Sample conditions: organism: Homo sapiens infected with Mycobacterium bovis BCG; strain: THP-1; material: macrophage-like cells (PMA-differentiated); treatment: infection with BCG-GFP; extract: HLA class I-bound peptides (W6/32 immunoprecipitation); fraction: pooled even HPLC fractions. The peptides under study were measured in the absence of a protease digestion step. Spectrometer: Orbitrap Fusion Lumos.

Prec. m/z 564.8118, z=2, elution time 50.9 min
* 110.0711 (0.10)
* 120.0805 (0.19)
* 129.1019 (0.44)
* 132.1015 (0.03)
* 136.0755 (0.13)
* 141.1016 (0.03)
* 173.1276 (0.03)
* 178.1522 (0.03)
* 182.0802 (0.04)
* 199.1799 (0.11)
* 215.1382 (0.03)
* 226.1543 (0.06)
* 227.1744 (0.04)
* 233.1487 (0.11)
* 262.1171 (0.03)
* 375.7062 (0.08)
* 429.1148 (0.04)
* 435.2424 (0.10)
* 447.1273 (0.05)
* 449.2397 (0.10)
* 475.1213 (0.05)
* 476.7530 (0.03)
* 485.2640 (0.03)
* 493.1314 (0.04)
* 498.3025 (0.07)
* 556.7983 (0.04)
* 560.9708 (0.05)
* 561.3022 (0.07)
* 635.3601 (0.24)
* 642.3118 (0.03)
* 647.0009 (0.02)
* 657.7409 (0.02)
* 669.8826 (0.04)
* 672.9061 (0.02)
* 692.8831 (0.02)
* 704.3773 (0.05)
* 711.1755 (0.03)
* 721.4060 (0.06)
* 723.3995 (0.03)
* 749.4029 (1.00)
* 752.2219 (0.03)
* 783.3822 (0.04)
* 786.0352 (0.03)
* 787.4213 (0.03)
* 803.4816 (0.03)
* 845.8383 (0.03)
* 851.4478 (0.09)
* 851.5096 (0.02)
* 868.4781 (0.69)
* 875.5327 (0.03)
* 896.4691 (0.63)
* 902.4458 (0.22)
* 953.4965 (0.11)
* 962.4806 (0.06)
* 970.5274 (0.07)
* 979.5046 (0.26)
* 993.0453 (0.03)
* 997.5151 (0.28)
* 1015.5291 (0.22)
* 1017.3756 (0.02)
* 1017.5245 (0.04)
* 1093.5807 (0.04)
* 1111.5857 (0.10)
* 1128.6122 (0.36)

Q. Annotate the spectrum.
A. 749.4029: b6, 868.4781: a7, 896.4691: b7, 1128.6122: p, 997.5151: b8, 979.5046: b8-H2O, 635.3601: b5, 902.4458: y7, 1015.5291: y8, 120.0805: immonium F, 199.1799: a2, 233.1487: y2, 110.0711: immonium H, 498.3025: b4, 721.4060: a6, 227.1744: b2, 215.1382: y2-H2O, 787.4213: y6, 262.1171: NF internal, 132.1015: y1

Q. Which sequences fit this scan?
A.
1. LLDRHNFTI [secure, 99%]